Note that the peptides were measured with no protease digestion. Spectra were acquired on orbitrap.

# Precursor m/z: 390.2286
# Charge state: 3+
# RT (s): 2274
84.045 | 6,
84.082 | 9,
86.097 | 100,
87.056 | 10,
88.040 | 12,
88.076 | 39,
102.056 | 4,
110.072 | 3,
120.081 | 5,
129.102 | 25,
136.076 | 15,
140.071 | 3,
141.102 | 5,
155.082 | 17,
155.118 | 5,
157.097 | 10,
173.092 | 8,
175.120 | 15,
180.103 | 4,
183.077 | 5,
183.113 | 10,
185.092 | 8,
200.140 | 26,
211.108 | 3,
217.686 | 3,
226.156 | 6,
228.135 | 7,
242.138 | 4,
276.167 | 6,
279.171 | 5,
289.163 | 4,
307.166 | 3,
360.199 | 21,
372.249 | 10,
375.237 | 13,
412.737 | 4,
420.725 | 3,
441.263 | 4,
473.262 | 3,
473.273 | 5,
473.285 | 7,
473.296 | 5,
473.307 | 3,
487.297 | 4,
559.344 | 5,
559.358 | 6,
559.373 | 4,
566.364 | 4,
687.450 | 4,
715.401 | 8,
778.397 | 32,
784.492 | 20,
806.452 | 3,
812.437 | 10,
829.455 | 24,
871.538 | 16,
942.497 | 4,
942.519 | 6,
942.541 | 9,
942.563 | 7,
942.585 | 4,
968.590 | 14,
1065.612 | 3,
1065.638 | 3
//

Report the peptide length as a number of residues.
11 residues long.

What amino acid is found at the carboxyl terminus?
R (arginine).

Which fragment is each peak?
86.097 -> L/I immonium | 871.538 -> y8 | 175.120 -> y1 | 968.590 -> y9 | 375.237 -> y3 | 84.082 -> K-NH3 immonium | 173.092 -> a2 | 84.045 -> E-H2O immonium | 276.167 -> y2 | 559.358 -> y5 | 183.077 -> b2-H2O | 687.450 -> y6 | 102.056 -> a1

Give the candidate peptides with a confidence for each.
EAPSPKAIVTR
Match probability: 0.99
Not ruled out: none in contention

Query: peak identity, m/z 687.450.
That peak, m/z 687.450, is y6: the last 6 residues (KAIVTR), charge 1+.

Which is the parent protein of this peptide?
PDZ domain-containing protein 8 (PDZD8, Q8NEN9), residues 758 to 768.

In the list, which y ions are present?
y1, y2, y3, y5, y6, y8 and y9.